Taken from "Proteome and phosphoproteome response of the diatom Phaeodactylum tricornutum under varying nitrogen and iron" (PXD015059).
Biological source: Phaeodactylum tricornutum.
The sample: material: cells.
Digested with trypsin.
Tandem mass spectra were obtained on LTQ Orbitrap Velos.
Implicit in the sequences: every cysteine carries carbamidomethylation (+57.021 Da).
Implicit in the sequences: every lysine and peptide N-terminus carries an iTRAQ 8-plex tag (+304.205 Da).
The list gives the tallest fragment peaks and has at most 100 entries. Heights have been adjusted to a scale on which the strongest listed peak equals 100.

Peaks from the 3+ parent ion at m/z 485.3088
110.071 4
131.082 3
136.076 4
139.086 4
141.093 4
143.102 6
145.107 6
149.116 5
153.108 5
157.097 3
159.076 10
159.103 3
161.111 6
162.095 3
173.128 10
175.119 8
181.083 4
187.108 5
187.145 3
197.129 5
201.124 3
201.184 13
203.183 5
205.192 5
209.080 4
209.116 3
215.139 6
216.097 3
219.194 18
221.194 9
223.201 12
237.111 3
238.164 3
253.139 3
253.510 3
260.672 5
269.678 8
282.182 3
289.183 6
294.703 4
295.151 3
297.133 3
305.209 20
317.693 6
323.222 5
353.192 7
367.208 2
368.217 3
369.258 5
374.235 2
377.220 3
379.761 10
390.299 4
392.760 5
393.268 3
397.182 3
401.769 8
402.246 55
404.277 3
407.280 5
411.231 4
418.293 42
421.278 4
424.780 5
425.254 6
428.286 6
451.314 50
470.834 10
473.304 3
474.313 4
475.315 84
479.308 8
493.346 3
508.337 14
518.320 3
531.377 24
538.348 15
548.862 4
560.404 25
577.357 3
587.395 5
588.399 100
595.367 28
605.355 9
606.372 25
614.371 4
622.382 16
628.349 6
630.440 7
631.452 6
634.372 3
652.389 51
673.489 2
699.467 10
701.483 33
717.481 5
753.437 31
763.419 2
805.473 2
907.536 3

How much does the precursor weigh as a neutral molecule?
1452.905 Da, from (m/z − 1.00728) × 3.

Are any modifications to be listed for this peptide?
No reportable modification.

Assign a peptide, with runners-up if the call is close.
1) LGILTGGSK (confidence 0.99)

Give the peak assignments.
131.08  int(TG-CO)
159.08  int(TG)
187.15  int(LT-CO)
197.13  int(LT-H2O)
215.14  int(LT)
216.10  int(TGG)
260.67  y_2-H2O^2
269.68  y_2^2
289.18  y_3-H2O^2
305.21  cleaved tag
317.69  y_4-H2O^2
368.22  y_5-H2O^2
377.22  y_5^2
390.30  a_1
418.29  b_1
425.25  y_6-NH3^2
451.31  y_1
475.32  b_2
479.31  prec-H2O^3
538.35  y_2
560.40  a_3
577.36  y_3-H2O
588.40  b_3
595.37  y_3
634.37  y_4-H2O
652.39  y_4
673.49  a_4
701.48  b_4
753.44  y_5

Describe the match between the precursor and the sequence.
By calculation the m/z is 485.3115, which means an error of -5.5 ppm.